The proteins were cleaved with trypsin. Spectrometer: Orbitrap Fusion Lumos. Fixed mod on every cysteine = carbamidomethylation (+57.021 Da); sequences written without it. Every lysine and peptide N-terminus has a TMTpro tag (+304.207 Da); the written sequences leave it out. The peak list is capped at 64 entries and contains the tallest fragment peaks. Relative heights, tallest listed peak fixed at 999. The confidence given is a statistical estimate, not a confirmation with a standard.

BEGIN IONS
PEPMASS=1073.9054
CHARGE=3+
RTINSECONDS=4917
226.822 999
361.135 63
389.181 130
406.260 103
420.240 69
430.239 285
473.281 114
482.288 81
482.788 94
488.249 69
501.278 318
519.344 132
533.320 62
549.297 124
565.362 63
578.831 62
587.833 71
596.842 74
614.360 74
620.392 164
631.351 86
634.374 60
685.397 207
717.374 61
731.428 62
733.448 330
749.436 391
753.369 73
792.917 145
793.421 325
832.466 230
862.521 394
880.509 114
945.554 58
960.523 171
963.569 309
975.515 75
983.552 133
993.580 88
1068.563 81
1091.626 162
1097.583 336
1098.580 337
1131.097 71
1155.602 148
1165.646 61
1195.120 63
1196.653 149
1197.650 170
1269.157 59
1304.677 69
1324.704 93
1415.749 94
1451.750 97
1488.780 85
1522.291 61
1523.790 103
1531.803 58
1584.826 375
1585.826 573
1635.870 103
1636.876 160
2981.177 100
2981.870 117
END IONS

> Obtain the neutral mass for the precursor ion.
3218.694 Da, the result of (m/z minus 1.00728) times 3.

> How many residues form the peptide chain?
The peptide has 27 residues.

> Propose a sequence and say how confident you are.
* TLTELTQTSGDALPYQVHQFAIAPASR - 99%

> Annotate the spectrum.
1585.826 y14 isotope, 862.521 b5, 749.436 b4, 1584.826 y14, 1098.580 y10 isotope, 1097.583 y10, 501.278 y5, 963.569 b6, 430.239 y4, 832.466 y8, 685.397 y7, 960.523 y9, 1197.650 y11 isotope, 620.392 b3, 1091.626 b7, 1636.876 b13 isotope, 1196.653 y11, 792.917 y14++, 519.344 b2, 389.181 internal PYQ, 549.297 y10++, 1635.870 b13, 406.260 b1, 1451.750 b11, 1324.704 y12, 614.360 y6, 753.369 internal PYQVHQ, 488.249 internal PYQV, 361.135 internal TSGD, 731.428 b4-H2O, 945.554 b6-H2O

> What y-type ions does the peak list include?
y4, y5, y6, y7, y8, y9, y10, y11, y12 and y14.

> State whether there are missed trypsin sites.
It has none.

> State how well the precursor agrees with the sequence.
Theoretical m/z 1073.9038; mass error +1.5 ppm.

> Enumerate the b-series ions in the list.
b1, b2, b3, b4, b5, b6, b7, b11 and b13.